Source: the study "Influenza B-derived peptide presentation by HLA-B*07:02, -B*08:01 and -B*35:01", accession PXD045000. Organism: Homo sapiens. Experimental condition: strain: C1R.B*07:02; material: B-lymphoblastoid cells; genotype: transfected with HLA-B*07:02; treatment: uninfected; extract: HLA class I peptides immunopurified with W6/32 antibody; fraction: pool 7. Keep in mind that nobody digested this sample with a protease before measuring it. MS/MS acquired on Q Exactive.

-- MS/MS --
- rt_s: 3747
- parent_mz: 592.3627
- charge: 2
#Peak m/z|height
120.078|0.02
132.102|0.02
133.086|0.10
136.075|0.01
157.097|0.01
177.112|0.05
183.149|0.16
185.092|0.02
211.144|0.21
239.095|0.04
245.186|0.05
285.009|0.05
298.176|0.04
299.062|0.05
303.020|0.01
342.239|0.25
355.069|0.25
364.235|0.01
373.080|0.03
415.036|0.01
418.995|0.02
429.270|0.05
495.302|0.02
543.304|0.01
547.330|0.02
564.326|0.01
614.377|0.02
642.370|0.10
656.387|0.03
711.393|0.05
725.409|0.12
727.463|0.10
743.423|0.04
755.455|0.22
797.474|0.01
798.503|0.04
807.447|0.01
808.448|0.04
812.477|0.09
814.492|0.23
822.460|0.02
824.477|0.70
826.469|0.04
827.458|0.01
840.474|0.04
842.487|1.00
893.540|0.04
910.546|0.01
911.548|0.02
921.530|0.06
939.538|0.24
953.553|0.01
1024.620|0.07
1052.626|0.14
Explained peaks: 120.078: immonium F, 132.102: y1, 157.097: int(SP-CO), 183.149: int(PL-CO), 185.092: int(SP), 211.144: int(PL), 245.186: y2, 298.176: int(LSP), 342.239: y3, 429.270: y4, 495.302: b5, 543.304: int(PRAAF), 614.377: a6, 642.370: b6, 656.387: int(PRAAFL), 727.463: a7, 755.455: b7, 814.492: a8, 824.477: b8-H2O, 842.487: b8, 911.548: a9, 921.530: b9-H2O, 939.538: b9, 1052.626: b10
Suggested sequence: VPRAAFLSPLL (secure)
Modified residues: none
Precursor error: -1.4 ppm
Matched intensity: 74%
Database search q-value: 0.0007
Protein's organism: Homo sapiens
Measured neutral mass: 1182.711 Da
Order not fixed by the main ion series: V1-A5